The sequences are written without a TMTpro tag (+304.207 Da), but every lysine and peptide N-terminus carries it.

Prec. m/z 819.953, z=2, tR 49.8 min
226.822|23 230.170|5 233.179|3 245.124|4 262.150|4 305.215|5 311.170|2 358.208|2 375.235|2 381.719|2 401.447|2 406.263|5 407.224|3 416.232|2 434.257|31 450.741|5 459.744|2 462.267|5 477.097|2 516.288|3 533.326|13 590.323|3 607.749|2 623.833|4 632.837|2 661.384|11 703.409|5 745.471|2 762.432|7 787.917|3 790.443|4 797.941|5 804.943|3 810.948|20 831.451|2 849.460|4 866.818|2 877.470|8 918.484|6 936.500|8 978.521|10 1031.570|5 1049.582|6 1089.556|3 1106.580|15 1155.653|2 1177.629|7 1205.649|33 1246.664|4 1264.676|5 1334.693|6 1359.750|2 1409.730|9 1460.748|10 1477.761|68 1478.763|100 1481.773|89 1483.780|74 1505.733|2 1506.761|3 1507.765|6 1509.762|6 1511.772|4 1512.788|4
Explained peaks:
ion	m/z
y2	262.150
y3	375.235
y4	462.267
y5	590.323
y6	703.409
y7	790.443
y8	877.470
y9	978.521
y10	1106.580
y11	1205.649
b1	434.257
b2	533.326
b3	661.384
b4	762.432
b5	849.460
b6	936.500
b7	1049.582
b8	1177.629
b9	1264.676
y2-17	245.124
y3-17	358.208
y10-17	1089.556
b5-18	831.451
b6-18	918.484
b7-18	1031.570
b9-18	1246.664
b10-18	1359.750
a1	406.263
precursor-18^2+	810.948
cleaved tag	305.215
Possible identities:
1. EVQTSSLQSISR, 99%
Modifications: only the fixed ones; Formula: C62[13C]7H120N18[15N]2O25; Theoretical neutral mass: 1637.8909 Da; Matched intensity: 35%; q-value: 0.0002; Order not shown by the fragments: S11-R12

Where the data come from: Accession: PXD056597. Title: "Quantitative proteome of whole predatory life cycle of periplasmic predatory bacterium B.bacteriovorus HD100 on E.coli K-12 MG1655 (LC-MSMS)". The material is from Bdellovibrio bacteriovorus HD100. Sample conditions: strain: HD100 and K-12 MG1655; material: cell pellet; genotype: wild type; medium: Ca/HEPES buffer. The proteins underwent trypsin digestion. These spectra were measured on Orbitrap Fusion Lumos.